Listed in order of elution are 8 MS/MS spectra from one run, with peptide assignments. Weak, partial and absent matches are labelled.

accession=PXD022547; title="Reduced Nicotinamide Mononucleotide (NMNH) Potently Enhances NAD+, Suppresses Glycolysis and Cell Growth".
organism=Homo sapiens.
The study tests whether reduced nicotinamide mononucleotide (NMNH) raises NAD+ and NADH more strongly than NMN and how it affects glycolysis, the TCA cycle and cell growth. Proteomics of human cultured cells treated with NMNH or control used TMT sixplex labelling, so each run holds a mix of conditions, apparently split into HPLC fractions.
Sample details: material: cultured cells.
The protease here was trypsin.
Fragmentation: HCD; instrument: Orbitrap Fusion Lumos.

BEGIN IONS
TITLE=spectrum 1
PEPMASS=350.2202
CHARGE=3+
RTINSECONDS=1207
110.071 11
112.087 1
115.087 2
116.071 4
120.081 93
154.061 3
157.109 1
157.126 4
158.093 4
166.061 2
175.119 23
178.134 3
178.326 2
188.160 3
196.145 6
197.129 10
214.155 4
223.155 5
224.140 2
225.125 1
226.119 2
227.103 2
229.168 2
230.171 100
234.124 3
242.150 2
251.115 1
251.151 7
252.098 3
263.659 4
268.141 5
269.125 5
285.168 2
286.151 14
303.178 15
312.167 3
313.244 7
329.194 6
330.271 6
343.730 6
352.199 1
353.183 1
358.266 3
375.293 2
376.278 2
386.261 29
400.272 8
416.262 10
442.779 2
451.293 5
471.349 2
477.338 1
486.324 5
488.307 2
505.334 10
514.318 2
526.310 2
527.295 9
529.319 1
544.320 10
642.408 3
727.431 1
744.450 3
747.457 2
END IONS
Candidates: no confident match

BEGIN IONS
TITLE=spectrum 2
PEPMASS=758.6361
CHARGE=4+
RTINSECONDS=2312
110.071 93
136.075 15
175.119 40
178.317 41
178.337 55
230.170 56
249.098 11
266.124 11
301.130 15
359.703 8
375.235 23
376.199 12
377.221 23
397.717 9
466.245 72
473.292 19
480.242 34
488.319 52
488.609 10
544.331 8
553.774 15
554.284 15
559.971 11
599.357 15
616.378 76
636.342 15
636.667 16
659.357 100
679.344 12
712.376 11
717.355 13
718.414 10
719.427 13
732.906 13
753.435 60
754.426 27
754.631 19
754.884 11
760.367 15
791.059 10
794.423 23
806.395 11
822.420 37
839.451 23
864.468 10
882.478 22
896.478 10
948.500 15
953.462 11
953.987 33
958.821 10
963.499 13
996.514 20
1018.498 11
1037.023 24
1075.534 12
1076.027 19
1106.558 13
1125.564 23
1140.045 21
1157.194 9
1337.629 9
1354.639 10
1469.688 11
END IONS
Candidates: {"ADK(tmt)DYHFK(tmt)VDNDENEHQLSLR": 0.99}
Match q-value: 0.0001
Peak assignments: 175.119 y(1) +R, 375.235 y(3) +SL, 488.319 y(4) +L, 616.378 y(5) +Q, 753.435 y(6) +H, 377.221 y(6) 2+, 882.478 y(7) +E, 996.514 y(8) +N, 1125.564 y(9) +E, 1354.639 y(11) +ND, 963.499 y(14) 2+ +K(tmt)VD, 1037.023 y(15) 2+ +F, 544.331 b(3) +ADK(tmt), 659.357 b(4) +D, 822.420 b(5) +Y, 480.242 b(6) 2+ +H, 1106.558 b(7) +F, 553.774 b(7) 2+, 488.609 b(8) 3+ +K(tmt), 839.451 b(10) 2+ +VD, 559.971 b(10) 3+, 896.478 b(11) 2+ +N, 953.987 b(12) 2+ +D, 1018.498 b(13) 2+ +E, 679.344 b(13) 3+, 1075.534 b(14) 2+ +N, 717.355 b(14) 3+, 1140.045 b(15) 2+ +E, 760.367 b(15) 3+, 599.357 y(5)-NH3, 864.468 y(7)-H2O, 554.284 y(9)-H2O 2+, 794.423 a(5), 266.124 HQ internal, 301.130 YH internal, 473.292 DK(tmt) internal, 719.427 FK(tmt)VD internal, 110.071 immonium H, 136.075 immonium Y, 230.170 tag ion, 1076.027 b(14) 2+ M+1

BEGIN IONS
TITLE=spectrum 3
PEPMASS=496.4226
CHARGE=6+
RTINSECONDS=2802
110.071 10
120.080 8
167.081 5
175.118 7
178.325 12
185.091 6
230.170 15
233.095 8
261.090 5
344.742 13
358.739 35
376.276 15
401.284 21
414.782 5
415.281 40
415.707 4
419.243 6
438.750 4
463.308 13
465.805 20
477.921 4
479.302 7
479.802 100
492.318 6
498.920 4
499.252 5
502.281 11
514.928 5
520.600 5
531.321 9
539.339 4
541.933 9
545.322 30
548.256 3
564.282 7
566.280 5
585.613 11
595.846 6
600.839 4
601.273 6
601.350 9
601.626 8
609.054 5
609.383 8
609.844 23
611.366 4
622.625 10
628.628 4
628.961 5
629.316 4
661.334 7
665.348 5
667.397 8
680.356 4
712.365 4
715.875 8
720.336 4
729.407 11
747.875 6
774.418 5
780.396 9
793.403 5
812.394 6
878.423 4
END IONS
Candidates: {"(tmt)-EK(tmt)LEMEMEAARHEHQVM(ox)LMR with an M+1 precursor": 0.85, "(tmt)-EK(tmt)LEMEMEAARHEHQVMLM(ox)R with an M+1 precursor": 0.15}
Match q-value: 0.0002
Peak assignments (top candidate): 175.118 y(1) +R, 419.243 y(3) +LM, 566.280 y(4) +M(ox), 665.348 y(5) +V, 793.403 y(6) +Q, 747.875 y(12) 2+, 498.920 y(12) 3+, 812.394 y(13) 2+ +E, 541.933 y(13) 3+, 585.613 y(14) 3+ +M, 628.628 y(15) 3+ +E, 358.739 b(2) 2+ +(tmt)-EK(tmt), 415.281 b(3) 2+ +L, 479.802 b(4) 2+ +E, 545.322 b(5) 2+ +M, 609.844 b(6) 2+ +E, 502.281 y(4)-CH4SO, 601.350 y(5)-CH4SO, 729.407 y(6)-CH4SO, 715.875 y(12)-CH4SO 2+, 780.396 y(13)-CH4SO 2+, 600.839 b(6)-H2O 2+, 233.095 EM-CO internal, 261.090 EM internal, 110.071 immonium H, 230.170 tag ion, 499.252 y(12) 3+ M+1, 628.961 y(15) 3+ M+1

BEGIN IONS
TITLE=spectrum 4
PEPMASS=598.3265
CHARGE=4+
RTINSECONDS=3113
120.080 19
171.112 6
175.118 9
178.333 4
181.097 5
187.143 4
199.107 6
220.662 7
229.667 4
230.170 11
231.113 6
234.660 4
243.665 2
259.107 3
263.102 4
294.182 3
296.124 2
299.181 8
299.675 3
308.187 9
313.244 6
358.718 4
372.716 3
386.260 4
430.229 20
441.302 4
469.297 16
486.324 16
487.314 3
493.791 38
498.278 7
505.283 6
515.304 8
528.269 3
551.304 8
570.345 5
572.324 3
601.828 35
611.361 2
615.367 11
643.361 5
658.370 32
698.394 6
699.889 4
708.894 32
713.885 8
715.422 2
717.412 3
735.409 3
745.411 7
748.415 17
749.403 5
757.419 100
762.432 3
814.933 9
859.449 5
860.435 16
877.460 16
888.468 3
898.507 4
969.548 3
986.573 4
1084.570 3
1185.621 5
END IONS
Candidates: {"QK(tmt)EFDPTITDASLSLPSRR": 0.99}
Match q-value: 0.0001
Peak assignments: 175.118 y(1) +R, 515.304 y(4) +PSR, 715.422 y(6) +SL, 986.573 y(9) +ASL, 493.791 y(9) 2+, 551.304 y(10) 2+ +D, 601.828 y(11) 2+ +T, 658.370 y(12) 2+ +I, 708.894 y(13) 2+ +T, 757.419 y(14) 2+ +P, 505.283 y(14) 3+, 814.933 y(15) 2+ +D, 888.468 y(16) 2+ +F, 486.324 b(2) +QK(tmt), 243.665 b(2) 2+, 615.367 b(3) +E, 308.187 b(3) 2+, 762.432 b(4) +F, 877.460 b(5) +D, 498.278 y(4)-NH3, 611.361 y(5)-NH3, 698.394 y(6)-NH3, 898.507 y(8)-NH3, 969.548 y(9)-NH3, 1084.570 y(10)-NH3, 1185.621 y(11)-NH3, 699.889 y(13)-H2O 2+, 748.415 y(14)-H2O 2+, 469.297 b(2)-NH3, 234.660 b(2)-H2O 2+, 299.181 b(3)-H2O 2+, 299.675 b(3)-NH3 2+, 745.411 b(4)-NH3, 372.716 b(4)-H2O 2+, 859.449 b(5)-H2O, 860.435 b(5)-NH3, 430.229 b(5)-H2O 2+, 171.112 PT-CO internal, 181.097 PT-H2O internal, 199.107 PT internal, 263.102 FD internal, 528.269 PTITD internal, 749.403 K(tmt)EFD internal, 120.080 immonium F, 230.170 tag ion

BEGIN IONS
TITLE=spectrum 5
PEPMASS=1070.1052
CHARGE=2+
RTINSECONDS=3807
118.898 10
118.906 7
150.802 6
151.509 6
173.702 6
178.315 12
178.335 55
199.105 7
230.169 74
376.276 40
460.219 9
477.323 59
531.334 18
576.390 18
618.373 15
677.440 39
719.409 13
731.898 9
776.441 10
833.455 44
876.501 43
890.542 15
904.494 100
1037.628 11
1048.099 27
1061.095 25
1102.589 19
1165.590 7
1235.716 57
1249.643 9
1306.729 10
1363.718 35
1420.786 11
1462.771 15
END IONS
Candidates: {"(tmt)-TK(lac)STGGAPTFNVTVTK(tmt)": 0.75}
Peak assignments: 376.276 y(1) +K(tmt), 477.323 y(2) +T, 576.390 y(3) +V, 677.440 y(4) +T, 890.542 y(6) +NV, 1037.628 y(7) +F, 1235.716 y(9) +PT, 1420.786 y(12) +GGA, 531.334 b(2) +(tmt)-TK(lac), 618.373 b(3) +S, 719.409 b(4) +T, 776.441 b(5) +G, 833.455 b(6) +G, 904.494 b(7) +A, 1102.589 b(9) +PT, 1249.643 b(10) +F, 1363.718 b(11) +N, 1462.771 b(12) +V, 731.898 b(12) 2+, 876.501 a(7), 1061.095 precursor-H2O 2+, 460.219 PTFN internal, 230.169 tag ion

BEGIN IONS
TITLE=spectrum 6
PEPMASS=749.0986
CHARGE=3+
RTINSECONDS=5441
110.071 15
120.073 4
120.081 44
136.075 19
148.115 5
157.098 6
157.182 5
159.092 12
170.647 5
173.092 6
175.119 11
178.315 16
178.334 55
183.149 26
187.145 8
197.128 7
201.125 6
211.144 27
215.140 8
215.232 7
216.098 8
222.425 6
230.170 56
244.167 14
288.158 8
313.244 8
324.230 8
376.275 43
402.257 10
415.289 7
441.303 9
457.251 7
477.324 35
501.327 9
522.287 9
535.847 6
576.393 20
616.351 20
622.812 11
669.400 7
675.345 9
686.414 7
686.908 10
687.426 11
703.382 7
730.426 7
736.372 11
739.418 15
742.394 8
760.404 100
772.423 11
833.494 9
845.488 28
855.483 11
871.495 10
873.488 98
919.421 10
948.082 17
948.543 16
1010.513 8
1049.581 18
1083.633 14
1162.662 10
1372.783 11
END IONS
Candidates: {"(tmt)-TAVDSGIPLLTN(-nh3)FQVTK(tmt)": 0.45, "(tmt)-TAVDSGIPLLTNFQ(-nh3)VTK(tmt)": 0.25}
Peak assignments (top candidate): 376.275 y(1) +K(tmt), 477.324 y(2) +T, 576.393 y(3) +V, 948.543 y(6) +N(-nh3)FQ, 1049.581 y(7) +T, 1162.662 y(8) +L, 686.908 y(10) 2+ +PL, 402.257 b(2) +(tmt)-TA, 501.327 b(3) +V, 616.351 b(4) +D, 703.382 b(5) +S, 760.404 b(6) +G, 873.488 b(7) +I, 1083.633 b(9) +PL, 687.426 y(4)-NH3, 742.394 b(6)-H2O, 855.483 b(7)-H2O, 845.488 a(7), 183.149 IP-CO internal, 187.145 LT-CO internal, 197.128 LT-H2O internal, 201.125 VT internal, 211.144 IP internal, 215.140 LT internal, 324.230 IPL internal, 120.081 immonium F, 230.170 tag ion

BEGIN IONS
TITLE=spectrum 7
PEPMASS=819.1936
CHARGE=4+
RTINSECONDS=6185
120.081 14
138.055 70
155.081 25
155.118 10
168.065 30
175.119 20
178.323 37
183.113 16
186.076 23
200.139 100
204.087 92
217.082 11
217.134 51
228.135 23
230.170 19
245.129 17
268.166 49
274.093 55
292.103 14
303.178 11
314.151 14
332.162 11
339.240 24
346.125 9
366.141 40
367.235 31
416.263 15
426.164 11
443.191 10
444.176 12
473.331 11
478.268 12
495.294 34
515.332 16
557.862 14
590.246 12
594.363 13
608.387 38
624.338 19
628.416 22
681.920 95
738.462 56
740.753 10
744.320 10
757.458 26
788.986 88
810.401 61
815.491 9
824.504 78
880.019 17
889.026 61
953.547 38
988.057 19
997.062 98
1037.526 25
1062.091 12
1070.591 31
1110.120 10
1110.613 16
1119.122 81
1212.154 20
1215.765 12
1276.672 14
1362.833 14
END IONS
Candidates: {"NLPGLVQEGEPFSEEATLFTK(tmt)ELVLQR": 0.99}
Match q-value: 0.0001
Peak assignments: 175.119 y(1) +R, 303.178 y(2) +Q, 416.263 y(3) +L, 515.332 y(4) +V, 628.416 y(5) +L, 757.458 y(6) +E, 557.862 y(7) 2+ +K(tmt), 1215.765 y(8) +T, 608.387 y(8) 2+, 1362.833 y(9) +F, 681.920 y(9) 2+, 738.462 y(10) 2+ +L, 788.986 y(11) 2+ +T, 824.504 y(12) 2+ +A, 889.026 y(13) 2+ +E, 953.547 y(14) 2+ +E, 997.062 y(15) 2+ +S, 1070.591 y(16) 2+ +F, 1119.122 y(17) 2+ +P, 1212.154 y(19) 2+ +GE, 1276.672 y(20) 2+ +E, 228.135 b(2) +NL, 495.294 b(5) +PGL, 594.363 b(6) +V, 1037.526 b(10), 815.491 y(12)-H2O 2+, 880.019 y(13)-H2O 2+, 988.057 y(15)-H2O 2+, 1062.091 y(16)-NH3 2+, 1110.120 y(17)-H2O 2+, 1110.613 y(17)-NH3 2+, 478.268 b(5)-NH3, 200.139 a(2), 155.081 PG internal, 217.082 SE internal, 217.134 PF-CO internal, 245.129 PF internal, 268.166 LPG internal, 314.151 PFS-H2O internal, 332.162 PFS internal, 346.125 SEE internal, 367.235 PGLV internal, 444.176 QEGE internal, 590.246 PFSEE internal, 624.338 PGLVQE internal, 120.081 immonium F, 230.170 tag ion

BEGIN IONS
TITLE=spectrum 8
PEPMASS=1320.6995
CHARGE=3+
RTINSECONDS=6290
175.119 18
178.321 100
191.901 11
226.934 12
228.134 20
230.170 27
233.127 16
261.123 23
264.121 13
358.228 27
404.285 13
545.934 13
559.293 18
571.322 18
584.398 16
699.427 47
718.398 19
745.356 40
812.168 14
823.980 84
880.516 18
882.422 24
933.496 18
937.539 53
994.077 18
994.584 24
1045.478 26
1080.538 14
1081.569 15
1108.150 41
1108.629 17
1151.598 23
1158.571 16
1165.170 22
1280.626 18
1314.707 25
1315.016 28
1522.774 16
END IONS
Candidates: {"(tmt)-QLLDFSQK(tmt)LDINLLDNVVNC(cam)LYHGEGAQQR with an M+1 precursor": 0.98}
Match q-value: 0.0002
Peak assignments: 175.119 y(1) +R, 559.293 y(5), 745.356 y(7) +GE, 882.422 y(8) +H, 1045.478 y(9) +Y, 1158.571 y(10) +L, 358.228 b(1) +(tmt)-Q, 584.398 b(3) +LL, 699.427 b(4) +D, 823.980 b(10) 2+, 880.516 b(11) 2+ +I, 937.539 b(12) 2+ +N, 994.077 b(13) 2+ +L, 1108.150 b(15) 2+ +LD, 1165.170 b(16) 2+ +N, 1314.707 precursor-NH3 3+, 228.134 IN internal, 230.170 tag ion, 994.584 b(13) 2+ M+1